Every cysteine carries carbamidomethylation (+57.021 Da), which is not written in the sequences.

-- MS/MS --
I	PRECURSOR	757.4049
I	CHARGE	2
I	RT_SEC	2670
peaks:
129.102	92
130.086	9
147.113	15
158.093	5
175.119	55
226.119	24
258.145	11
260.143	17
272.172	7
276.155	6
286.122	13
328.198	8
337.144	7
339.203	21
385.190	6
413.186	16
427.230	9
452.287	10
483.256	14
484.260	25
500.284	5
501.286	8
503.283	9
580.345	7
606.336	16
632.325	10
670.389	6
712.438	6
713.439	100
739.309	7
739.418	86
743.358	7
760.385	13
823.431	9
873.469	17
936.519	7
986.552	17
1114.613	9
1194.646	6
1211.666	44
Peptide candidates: {"(carb)-MKPQLLQENLEK": 0.99}
Modified residues: carbamylation on the N-terminus | Calculated mass: 1512.7970 Da | Intensity explained: 44% | Bond coverage: 10 of 11 | From protein: Dedicator of cytokinesis protein 2 (DOCK2, Q92608) | Residues: 625-636 | Neutral mass: 1512.795 Da
Explained peaks: y1 at 147.113 | y2 at 276.155 | y4 at 503.283 | y5 at 632.325 | y6 at 760.385 | y7 at 873.469 | y8 at 986.552 | y9 at 1114.613 | y10 at 1211.666 | y10(2+) at 606.336 | y11(2+) at 670.389 | y1-H2O at 129.102 | y1-NH3 at 130.086 | y2-H2O at 258.145 | y6-NH3 at 743.358 | y10-NH3 at 1194.646 | b2-NH3 at 286.122 | PQL internal at 339.203 | PQLL internal at 452.287 | PQLLQ internal at 580.345

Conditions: Derived from Homo sapiens. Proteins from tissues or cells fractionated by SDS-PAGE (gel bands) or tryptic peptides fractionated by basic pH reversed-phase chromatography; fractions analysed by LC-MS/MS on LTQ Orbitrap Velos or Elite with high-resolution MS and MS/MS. Experimental condition: clinical group: histologically normal; time: adult; material: monocytes; extract: basic reversed-phase peptide fractionation; method: basic reversed-phase fractionation, LTQ Orbitrap Elite; fraction: 07. Digestion enzyme: trypsin. Fragmentation | HCD.